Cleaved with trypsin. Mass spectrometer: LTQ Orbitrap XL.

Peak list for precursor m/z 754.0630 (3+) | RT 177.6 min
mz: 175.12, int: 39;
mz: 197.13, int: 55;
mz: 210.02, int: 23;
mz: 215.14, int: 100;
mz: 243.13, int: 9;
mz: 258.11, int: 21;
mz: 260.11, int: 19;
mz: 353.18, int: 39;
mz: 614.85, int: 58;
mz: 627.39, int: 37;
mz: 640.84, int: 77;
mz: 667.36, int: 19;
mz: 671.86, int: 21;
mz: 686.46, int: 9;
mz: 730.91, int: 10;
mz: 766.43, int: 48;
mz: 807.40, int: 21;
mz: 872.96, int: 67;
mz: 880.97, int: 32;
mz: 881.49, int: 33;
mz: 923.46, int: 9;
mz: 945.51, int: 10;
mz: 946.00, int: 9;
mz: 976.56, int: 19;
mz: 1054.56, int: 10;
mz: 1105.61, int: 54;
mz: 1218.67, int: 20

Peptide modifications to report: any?
No modifications to list.

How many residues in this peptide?
19 residues.

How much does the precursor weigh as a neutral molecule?
Neutral mass: 2259.167 Da; formula: (m/z − 1.00728) × 3.

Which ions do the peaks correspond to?
175.12 y1 +R | 627.39 y5 | 976.56 y8 +TTF | 1105.61 y9 +E | 1218.67 y10 +I | 730.91 y12^2 +EL | 766.43 y13^2 +A | 880.97 y15^2 +TQ | 945.51 y16^2 +E | 243.13 b2 +EI | 353.18 b3-H2O | 215.14 a2 | 258.11 int. QE

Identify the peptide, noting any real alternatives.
{"EIQETQAELIETTFPKLNR": 0.99}

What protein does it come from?
D-2-hydroxyglutarate dehydrogenase (ydiJ, Q88EH0), residues 218 to 236.